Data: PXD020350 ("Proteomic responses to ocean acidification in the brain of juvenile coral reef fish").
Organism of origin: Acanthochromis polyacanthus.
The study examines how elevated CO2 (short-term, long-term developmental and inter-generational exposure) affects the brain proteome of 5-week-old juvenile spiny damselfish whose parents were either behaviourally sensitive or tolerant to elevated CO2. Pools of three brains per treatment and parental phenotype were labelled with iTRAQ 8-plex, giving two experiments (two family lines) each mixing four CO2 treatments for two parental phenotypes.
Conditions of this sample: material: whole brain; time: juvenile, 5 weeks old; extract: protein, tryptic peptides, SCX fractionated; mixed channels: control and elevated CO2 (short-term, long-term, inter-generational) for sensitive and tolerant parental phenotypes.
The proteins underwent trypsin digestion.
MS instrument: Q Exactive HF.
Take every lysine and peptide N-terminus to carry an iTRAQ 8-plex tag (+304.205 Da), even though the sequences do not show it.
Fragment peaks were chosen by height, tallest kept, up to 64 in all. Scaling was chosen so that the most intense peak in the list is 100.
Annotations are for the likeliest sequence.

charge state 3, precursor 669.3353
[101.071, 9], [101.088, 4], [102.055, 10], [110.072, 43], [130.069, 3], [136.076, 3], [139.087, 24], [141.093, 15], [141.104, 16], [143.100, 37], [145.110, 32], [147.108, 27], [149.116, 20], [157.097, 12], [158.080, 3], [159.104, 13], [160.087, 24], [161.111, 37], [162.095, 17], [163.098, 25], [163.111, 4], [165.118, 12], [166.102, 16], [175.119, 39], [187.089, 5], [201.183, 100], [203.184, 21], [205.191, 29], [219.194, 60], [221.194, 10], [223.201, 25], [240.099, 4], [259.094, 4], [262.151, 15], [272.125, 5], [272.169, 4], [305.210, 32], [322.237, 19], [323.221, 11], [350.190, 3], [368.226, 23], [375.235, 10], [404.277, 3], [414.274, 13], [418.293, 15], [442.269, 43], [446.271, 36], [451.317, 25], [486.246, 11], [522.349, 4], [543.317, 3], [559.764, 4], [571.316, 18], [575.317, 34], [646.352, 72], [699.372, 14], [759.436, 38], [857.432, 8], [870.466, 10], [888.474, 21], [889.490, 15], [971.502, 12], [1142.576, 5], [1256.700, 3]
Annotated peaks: 175.119 y1 +R, 262.151 y2 +S, 375.235 y3 +L, 446.271 y4 +A, 575.317 y5 +E, 646.352 y6 +A, 759.436 y7 +L, 888.474 y8 +E, 442.269 b1 +H, 571.316 b2 +E, 699.372 b3 +Q, 350.190 b3(2+), 486.246 b6(2+) +TGN, 559.764 b7(2+) +M(+15.99), 870.466 y8-18, 1142.576 y11-64, 414.274 a1, 543.317 a2, 272.125 internal AEA, 101.071 immonium Q, 102.055 immonium E, 110.072 immonium H
Rank 1: HEQTGNM(+15.99)ELAEALSR (firm)
Modifications: oxidation on M7
Chemical formula: C75[13C]7H136N25[15N]O30S
Calculated mass: 2004.9842 Da
Matched intensity: 37%
Bonds covered: 12 of 14
Source protein: Dolichyl-diphosphooligosaccharide--protein glycosyltransferase 48 kDa subunit (A0A3Q1EW13)
Protein positions: 293-307
Neutral mass: 2004.984 Da
Order not fixed by the main ion series: T4-N6